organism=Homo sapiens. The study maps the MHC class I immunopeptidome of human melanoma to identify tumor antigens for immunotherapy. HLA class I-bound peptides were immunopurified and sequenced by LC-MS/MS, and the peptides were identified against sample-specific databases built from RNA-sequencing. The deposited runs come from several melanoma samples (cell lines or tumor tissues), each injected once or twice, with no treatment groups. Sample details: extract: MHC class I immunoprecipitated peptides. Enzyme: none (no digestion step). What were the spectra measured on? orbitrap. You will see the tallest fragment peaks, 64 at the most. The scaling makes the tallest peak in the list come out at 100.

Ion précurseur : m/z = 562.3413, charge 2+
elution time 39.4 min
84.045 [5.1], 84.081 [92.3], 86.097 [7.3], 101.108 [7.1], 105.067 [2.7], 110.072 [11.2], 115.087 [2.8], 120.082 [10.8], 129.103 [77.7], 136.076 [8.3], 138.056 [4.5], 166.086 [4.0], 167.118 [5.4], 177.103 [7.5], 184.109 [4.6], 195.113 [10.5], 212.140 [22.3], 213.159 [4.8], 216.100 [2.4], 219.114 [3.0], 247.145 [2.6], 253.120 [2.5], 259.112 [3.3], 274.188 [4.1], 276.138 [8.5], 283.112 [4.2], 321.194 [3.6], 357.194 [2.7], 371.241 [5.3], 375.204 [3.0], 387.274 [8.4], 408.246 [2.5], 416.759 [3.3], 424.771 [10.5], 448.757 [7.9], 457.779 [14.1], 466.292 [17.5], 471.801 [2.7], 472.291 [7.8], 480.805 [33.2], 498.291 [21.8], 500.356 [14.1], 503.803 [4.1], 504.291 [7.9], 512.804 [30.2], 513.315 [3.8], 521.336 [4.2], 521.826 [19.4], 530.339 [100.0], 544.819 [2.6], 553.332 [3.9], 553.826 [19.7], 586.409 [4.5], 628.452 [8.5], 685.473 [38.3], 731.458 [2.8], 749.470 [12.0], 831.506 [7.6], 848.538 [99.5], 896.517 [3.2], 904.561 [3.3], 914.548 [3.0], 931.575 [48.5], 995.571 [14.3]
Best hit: KM[Oxidation]YGKIIRV - 0.99
Formula: C51H90N14O12S; Calculated mass: 1122.6583 Da; Mass error: +8.6 ppm; Backbone bonds with an ion: 8 of 8; Source protein: Polypyrimidine tract-binding protein 2 (PTBP2, Q9UKA9); Protein positions: 399-407; Measured neutral mass: 1122.668 Da
Labelled peaks:
84.045 [5.1] "?", 84.081 [92.3] "Imm-K-NH3", 86.097 [7.3] "Imm-L/I", 101.108 [7.1] "a1", 105.067 [2.7] "?", 110.072 [11.2] "?", 115.087 [2.8] "?", 120.082 [10.8] "?", 129.103 [77.7] "?", 136.076 [8.3] "Imm-Y", 138.056 [4.5] "?", 166.086 [4.0] "?", 167.118 [5.4] "?", 177.103 [7.5] "?", 184.109 [4.6] "?", 195.113 [10.5] "?", 212.140 [22.3] "b2-CH4SO", 213.159 [4.8] "?", 216.100 [2.4] "?", 219.114 [3.0] "?", 247.145 [2.6] "?", 253.120 [2.5] "?", 259.112 [3.3] "b2-NH3", 274.188 [4.1] "y2", 276.138 [8.5] "b2", 283.112 [4.2] "?", 321.194 [3.6] "?", 357.194 [2.7] "?", 371.241 [5.3] "?", 375.204 [3.0] "b3-CH4SO", 387.274 [8.4] "y3", 408.246 [2.5] "?", 416.759 [3.3] "?", 424.771 [10.5] "y7^2", 448.757 [7.9] "?", 457.779 [14.1] "?", 466.292 [17.5] "y8-CH4SO^2", 471.801 [2.7] "?", 472.291 [7.8] "?", 480.805 [33.2] "?", 498.291 [21.8] "y8^2", 500.356 [14.1] "y4", 503.803 [4.1] "b8^2", 504.291 [7.9] "?", 512.804 [30.2] "?", 513.315 [3.8] "?", 521.336 [4.2] "?", 521.826 [19.4] "?", 530.339 [100.0] "precursor-CH4SO^2", 544.819 [2.6] "?", 553.332 [3.9] "precursor-H2O^2", 553.826 [19.7] "precursor-NH3^2", 586.409 [4.5] "?", 628.452 [8.5] "y5", 685.473 [38.3] "y6", 731.458 [2.8] "?", 749.470 [12.0] "?", 831.506 [7.6] "y7-NH3", 848.538 [99.5] "y7", 896.517 [3.2] "?", 904.561 [3.3] "?", 914.548 [3.0] "?", 931.575 [48.5] "y8-CH4SO", 995.571 [14.3] "y8"